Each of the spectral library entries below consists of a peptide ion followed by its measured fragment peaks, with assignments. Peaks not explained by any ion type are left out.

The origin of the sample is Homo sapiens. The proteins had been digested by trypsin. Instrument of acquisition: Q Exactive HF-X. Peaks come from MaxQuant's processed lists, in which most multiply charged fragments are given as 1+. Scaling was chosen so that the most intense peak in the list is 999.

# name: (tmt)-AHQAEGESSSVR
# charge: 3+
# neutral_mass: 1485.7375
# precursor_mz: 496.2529
|M/Z|RA|Ion|
|---:|---:|---:|
|101.071|391|imm(Q)|
|102.055|138|imm(E)|
|110.072|276|imm(H)|
|112.087|66|imm(R-NH3)|
|175.120|380|y1|
|187.072|53|int(EG)|
|219.637|214|b2^2|
|230.171|214|whole tag|
|273.213|131|a1|
|301.209|362|b1|
|319.185|208|b4^2|
|375.193|51|b5-NH3^2|
|410.272|187|a2|
|438.267|999|b2|
|448.251|146|y4|
|535.285|350|y5|
|566.327|928|b3|
|721.349|426|y7|
|850.390|134|y8|
|921.427|166|y9|
Confidence in the match: very strong

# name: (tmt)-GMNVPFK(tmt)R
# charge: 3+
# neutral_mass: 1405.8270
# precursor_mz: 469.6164
|M/Z|RA|Ion|
|---:|---:|---:|
|104.053|52|imm(M)|
|112.087|48|imm(R-NH3)|
|120.081|147|imm(F)|
|175.119|346|y1|
|230.171|907|whole tag|
|287.192|66|b1|
|418.233|226|b2|
|495.309|43|y6^2|
|504.281|121|a3|
|515.352|55|y2-NH3|
|532.276|705|b3|
|603.350|202|a4|
|631.345|212|b4|
|662.420|72|y3-NH3|
|759.474|282|y4-NH3|
|776.500|262|y4|
|1120.651|57|y7|
|1406.837|999|p|
Confidence in the match: very strong

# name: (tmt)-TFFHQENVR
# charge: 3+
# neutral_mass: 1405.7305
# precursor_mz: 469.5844
|M/Z|RA|Ion|
|---:|---:|---:|
|101.071|60|imm(Q)|
|102.055|40|imm(E)|
|110.072|999|imm(H)|
|112.087|32|imm(R-NH3)|
|120.081|336|imm(F)|
|158.093|63|y1-NH3|
|175.119|239|y1|
|186.124|34|int(NV-CO)|
|214.119|18|int(NV)|
|230.171|317|whole tag|
|244.094|28|int(EN)|
|257.162|34|y2-NH3|
|258.109|24|int(QE)|
|266.125|28|int(HQ)|
|274.188|34|y2|
|285.136|20|int(FH)|
|303.224|49|a1|
|331.219|244|b1|
|354.141|19|int(QEN-H2O)|
|371.205|41|y3-NH3|
|372.152|23|int(QEN)|
|388.231|88|y3|
|450.293|123|a2|
|460.277|38|b2-H2O|
|478.288|447|b2|
|499.264|20|y4-H2O|
|517.274|147|y4|
|597.362|199|a3|
|625.357|300|b3|
|627.323|59|y5-H2O|
|628.306|101|y5-NH3|
|645.333|225|y5|
|734.421|40|a4|
|762.416|53|b4|
|782.392|97|y6|
|890.475|29|b5|
Confidence in the match: very strong

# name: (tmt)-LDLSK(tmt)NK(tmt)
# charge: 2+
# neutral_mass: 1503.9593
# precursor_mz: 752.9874
|M/Z|RA|Ion|
|---:|---:|---:|
|230.171|361|whole tag|
|315.260|33|a1|
|343.255|37|b1|
|376.277|63|y1|
|458.282|101|b2|
|467.809|11|y4^2|
|490.319|28|y2|
|571.366|18|b3|
|658.398|12|b4|
|743.985|14|p-H2O^2|
|847.579|11|y3|
|934.612|23|y4|
|1047.695|143|y5|
|1129.698|23|b6|
|1162.721|57|y6|
|1504.971|999|p|
Confidence in the match: very strong

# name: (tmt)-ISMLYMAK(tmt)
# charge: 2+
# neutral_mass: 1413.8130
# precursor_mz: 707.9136
|M/Z|RA|Ion|
|---:|---:|---:|
|104.053|20|imm(M)|
|136.076|60|imm(Y)|
|230.171|999|whole tag|
|315.260|165|a1|
|332.164|40|int(SML)|
|343.255|160|b1|
|376.276|176|y1|
|402.292|21|a2|
|430.287|170|b2|
|447.314|136|y2|
|533.333|57|a3|
|543.317|40|b3-H2O|
|561.328|174|b3|
|578.355|105|y3|
|646.417|40|a4|
|674.412|175|b4|
|741.418|127|y4|
|809.482|34|a5|
|837.477|125|b5|
|854.502|48|y5|
|968.516|60|b6|
|985.543|26|y6|
|1039.554|28|b7|
|1072.575|93|y7|
|1414.824|240|p|
Confidence in the match: very strong